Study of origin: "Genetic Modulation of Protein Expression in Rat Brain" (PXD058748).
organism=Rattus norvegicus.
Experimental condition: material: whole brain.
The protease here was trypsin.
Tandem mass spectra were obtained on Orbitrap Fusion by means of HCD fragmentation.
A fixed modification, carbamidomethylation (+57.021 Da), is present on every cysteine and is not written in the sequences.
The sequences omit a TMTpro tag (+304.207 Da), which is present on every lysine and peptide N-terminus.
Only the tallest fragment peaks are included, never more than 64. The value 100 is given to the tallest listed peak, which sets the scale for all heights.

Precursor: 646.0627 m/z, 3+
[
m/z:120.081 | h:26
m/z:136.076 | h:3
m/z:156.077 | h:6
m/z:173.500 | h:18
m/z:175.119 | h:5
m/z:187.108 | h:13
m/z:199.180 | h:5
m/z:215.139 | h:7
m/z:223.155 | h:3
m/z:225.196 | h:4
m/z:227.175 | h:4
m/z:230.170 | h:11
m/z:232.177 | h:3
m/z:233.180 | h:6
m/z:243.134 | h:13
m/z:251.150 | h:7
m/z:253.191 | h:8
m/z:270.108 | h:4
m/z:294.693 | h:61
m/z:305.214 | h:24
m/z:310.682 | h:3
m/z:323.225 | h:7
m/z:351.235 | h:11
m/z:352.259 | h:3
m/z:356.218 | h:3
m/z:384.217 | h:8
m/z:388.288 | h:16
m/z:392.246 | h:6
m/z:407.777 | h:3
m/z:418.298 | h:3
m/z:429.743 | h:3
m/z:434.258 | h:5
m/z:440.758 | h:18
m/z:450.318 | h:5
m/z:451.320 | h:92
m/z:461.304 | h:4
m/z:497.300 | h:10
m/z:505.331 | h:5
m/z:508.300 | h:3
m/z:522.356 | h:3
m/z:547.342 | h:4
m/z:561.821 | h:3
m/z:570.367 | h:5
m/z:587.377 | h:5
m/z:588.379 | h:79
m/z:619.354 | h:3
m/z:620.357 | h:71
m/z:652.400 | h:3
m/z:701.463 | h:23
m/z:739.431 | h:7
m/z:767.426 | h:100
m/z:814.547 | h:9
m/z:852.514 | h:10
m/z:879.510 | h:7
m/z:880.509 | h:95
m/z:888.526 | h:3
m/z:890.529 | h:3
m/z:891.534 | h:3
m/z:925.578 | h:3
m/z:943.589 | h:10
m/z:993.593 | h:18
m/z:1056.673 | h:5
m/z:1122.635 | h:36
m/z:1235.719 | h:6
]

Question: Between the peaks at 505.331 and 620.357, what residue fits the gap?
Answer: Observed difference: 115.026. Matching residue: aspartate (D). Residue mass: 115.027.

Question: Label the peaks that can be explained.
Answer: y1 (451.320), y2 (588.379), y2^2+ (294.693), y3 (701.463), y3^2+ (351.235), y4 (814.547), y4^2+ (407.777), y5 (943.589), y6 (1056.673), b1 (392.246), b2 (505.331), b3 (620.357), b4 (767.426), b5 (880.509), b6 (993.593), b7 (1122.635), b8 (1235.719), y2-H2O (570.367), y5-H2O (925.578), a4 (739.431), a5 (852.514), internal LI-CO (199.180), internal IE-CO (215.139), internal LH-CO (223.155), internal LI (227.175), internal IE (243.134), internal LH (251.150), internal LIE (356.218), immonium F (120.081), whole tag (305.214)

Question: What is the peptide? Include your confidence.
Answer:
1. SLDFLIELLHK [0.99]

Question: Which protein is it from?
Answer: Dynactin subunit 1 (Dctn1, P28023), residues 697 to 707; it is shared, with other genes numbering 1.

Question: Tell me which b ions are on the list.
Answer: b1, b2, b3, b4, b5, b6, b7 and b8.

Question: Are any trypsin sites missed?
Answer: Zero.